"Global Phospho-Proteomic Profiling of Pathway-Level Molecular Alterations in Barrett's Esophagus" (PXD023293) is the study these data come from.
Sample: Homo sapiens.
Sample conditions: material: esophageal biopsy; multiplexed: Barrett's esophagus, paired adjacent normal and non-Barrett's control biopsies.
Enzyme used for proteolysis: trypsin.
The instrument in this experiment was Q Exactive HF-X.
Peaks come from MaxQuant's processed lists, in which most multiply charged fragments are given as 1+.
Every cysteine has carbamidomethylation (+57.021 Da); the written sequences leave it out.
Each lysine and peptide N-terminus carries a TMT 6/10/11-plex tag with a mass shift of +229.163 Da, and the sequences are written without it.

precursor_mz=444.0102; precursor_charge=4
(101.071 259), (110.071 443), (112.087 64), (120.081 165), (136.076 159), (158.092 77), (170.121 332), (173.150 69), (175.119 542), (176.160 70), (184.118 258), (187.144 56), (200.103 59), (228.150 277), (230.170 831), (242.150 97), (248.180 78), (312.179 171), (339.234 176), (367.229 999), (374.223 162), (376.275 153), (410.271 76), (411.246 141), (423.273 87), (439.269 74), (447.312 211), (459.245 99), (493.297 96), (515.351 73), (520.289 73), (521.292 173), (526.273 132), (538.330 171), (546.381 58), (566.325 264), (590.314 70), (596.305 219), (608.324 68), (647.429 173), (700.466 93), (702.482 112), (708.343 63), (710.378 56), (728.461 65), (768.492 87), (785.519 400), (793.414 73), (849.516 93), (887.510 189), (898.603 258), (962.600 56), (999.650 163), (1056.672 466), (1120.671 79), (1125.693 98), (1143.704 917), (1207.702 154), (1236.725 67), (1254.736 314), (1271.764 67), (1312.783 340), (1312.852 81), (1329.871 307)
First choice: HAQSGTIM[Oxidation]AVKR
Assignment confidence: firm
Molecular formula: C70[13C]8H135N21[15N]2O21S
Monoisotopic mass: 1772.0133 Da
Precursor error: -0.9 ppm
Matched intensity: 58%
Bonds covered: 8 of 11
Species: Homo sapiens
Residues the ladder does not order: A2-Q3, A9-K11
Annotated peaks: 175.12 [y1], 702.48 [y4], 849.52 [y5], 962.60 [y6], 1120.67 [y8], 1207.70 [y9], 367.23 [b1], 184.12 [b1^2], 566.33 [b3], 710.38 [b5], 158.09 [y1-17], 515.35 [y2-17], 785.52 [y5-64], 898.60 [y6-64], 999.65 [y7-64], 1056.67 [y8-64], 1143.70 [y9-64], 1271.76 [y10-64], 793.41 [b6-18], 339.23 [a1], 410.27 [a2], 538.33 [a3], 101.07 [Imm-Q], 110.07 [Imm-H], 112.09 [Imm-R-17], 230.17 [whole tag]